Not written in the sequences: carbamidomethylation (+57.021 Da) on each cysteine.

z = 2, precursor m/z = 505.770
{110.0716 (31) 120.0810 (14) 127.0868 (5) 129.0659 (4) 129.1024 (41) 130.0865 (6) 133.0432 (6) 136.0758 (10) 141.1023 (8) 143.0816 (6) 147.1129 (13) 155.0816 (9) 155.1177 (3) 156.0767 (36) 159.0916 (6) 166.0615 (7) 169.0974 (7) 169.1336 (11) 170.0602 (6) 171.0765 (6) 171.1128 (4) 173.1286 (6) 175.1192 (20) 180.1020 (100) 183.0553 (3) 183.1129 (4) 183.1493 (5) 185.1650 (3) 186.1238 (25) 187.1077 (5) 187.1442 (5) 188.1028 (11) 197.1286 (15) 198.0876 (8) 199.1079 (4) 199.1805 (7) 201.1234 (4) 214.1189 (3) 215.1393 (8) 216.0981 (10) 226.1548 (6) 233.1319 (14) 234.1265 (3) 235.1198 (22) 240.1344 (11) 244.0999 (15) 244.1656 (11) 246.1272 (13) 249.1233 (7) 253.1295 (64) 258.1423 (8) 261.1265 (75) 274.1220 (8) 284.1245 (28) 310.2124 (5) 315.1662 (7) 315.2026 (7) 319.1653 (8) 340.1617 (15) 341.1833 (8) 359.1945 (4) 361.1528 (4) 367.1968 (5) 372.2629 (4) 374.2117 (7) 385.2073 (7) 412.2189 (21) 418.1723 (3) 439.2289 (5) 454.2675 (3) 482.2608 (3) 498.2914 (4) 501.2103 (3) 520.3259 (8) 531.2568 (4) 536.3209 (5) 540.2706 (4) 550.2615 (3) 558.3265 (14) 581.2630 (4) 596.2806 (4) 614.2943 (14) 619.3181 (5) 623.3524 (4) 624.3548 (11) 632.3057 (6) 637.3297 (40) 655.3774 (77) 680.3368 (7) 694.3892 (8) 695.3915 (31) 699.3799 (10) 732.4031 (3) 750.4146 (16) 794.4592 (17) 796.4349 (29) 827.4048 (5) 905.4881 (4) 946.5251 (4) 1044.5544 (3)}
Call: IM(+15.99)LPTVSPH (0.99)
Modifications: oxidation on M2
Monoisotopic mass: 1009.5267 Da
Intensity explained: 30%
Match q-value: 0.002
Taxon: Spodoptera frugiperda
Measured neutral mass: 1009.525 Da
Order not fixed by the main ion series: I1-M2, P4-T5
Peak labels:
261.1265	b2
253.1295	y2
637.3297	y6
156.0767	y1
110.0716	imm. H
235.1198	y2-H2O
750.4146	y7
197.1286	b2-CH4SO
340.1617	y3
233.1319	a2
319.1653	y6^2
374.2117	b3
385.2073	internal PTVS
310.2124	b3-CH4SO
619.3181	y6-H2O
439.2289	y4
482.2608	internal PTVSP
732.4031	y7-H2O

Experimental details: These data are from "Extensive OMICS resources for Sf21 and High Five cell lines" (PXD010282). Species in the dataset: Spodoptera frugiperda and Trichoplusia ni. Protease for the digest: trypsin. Note that fragments of known charge are reported as if singly charged.